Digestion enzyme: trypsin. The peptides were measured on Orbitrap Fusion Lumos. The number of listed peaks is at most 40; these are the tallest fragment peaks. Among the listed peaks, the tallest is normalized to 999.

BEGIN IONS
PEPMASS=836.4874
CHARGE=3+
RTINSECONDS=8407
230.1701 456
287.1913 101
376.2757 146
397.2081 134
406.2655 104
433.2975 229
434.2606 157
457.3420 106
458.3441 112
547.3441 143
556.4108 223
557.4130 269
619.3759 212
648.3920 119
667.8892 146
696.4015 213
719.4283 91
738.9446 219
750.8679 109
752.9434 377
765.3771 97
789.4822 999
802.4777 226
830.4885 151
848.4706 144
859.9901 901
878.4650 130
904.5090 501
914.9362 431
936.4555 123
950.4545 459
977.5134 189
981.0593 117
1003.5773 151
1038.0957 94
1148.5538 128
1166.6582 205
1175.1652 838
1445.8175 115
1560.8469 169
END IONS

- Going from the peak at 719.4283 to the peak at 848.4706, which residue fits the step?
  The gap amounts to 129.0423; the matching residue is glutamate (E) at residue mass 129.0426.

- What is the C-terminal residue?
  K (lysine).

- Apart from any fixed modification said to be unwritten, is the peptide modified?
  Yes, this peptide carries a TMT 6/10/11-plex tag on the N-terminus, a TMT 6/10/11-plex tag on K8, deamidation on N12 and a TMT 6/10/11-plex tag on K17.

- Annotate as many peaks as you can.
  y1	376.2757
y2	433.2975
y3	619.3759
y5	789.4822
y6	904.5090
y7	1003.5773
y11++	830.4885
y14++	981.0593
b1	287.1913
b2	434.2606
b3	547.3441
b4	648.3920
b5	719.4283
b6	848.4706
b7	977.5134
b8++	667.8892
b9++	696.4015
b10++	752.9434
b11++	802.4777
b12++	859.9901
a2	406.2655
cleaved tag	230.1701

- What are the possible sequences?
  - [+229.1629]-GFLTAEEK[+229.1629]GLVN[+0.9840]GLWGK[+229.1629] (99%)

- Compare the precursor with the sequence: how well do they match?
  Taking 836.4874 as the calculated m/z, the error equals 0.0 ppm.

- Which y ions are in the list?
  y1, y2, y3, y5, y6, y7, y11 and y14.